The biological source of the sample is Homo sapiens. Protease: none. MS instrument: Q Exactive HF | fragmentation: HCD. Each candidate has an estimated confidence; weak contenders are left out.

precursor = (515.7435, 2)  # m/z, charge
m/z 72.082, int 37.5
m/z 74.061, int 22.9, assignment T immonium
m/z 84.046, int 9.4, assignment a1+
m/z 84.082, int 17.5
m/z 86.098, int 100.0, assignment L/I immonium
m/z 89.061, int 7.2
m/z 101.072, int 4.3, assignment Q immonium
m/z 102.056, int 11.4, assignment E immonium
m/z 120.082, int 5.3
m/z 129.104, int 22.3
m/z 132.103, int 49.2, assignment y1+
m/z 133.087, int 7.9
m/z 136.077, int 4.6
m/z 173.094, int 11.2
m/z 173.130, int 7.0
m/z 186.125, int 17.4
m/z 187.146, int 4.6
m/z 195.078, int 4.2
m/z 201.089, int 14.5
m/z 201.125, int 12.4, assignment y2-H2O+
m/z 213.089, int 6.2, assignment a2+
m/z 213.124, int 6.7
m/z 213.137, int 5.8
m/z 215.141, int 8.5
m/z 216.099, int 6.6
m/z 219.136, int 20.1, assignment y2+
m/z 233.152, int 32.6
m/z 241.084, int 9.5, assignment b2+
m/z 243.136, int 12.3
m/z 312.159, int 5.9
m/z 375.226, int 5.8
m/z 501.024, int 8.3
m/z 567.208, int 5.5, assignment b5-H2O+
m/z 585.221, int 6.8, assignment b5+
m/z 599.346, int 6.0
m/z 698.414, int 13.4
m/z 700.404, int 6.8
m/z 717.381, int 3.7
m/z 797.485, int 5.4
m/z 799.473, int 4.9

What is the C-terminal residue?
Residue: leucine or isoleucine (L/I).

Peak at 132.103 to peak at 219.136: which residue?
With a residue mass of 87.032, serine (S) matches the gap of 87.033.

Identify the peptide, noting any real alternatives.
[-17.0265]-QEENTNISL, 0.99

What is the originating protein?
PDZ domain-containing protein 4 (PDZD4, Q76G19), residues 201 to 209.

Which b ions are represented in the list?
b2 and b5.

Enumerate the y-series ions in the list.
y1 and y2.

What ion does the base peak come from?
For m/z 86.098, the assignment is L/I immonium: the immonium ion of leucine or isoleucine.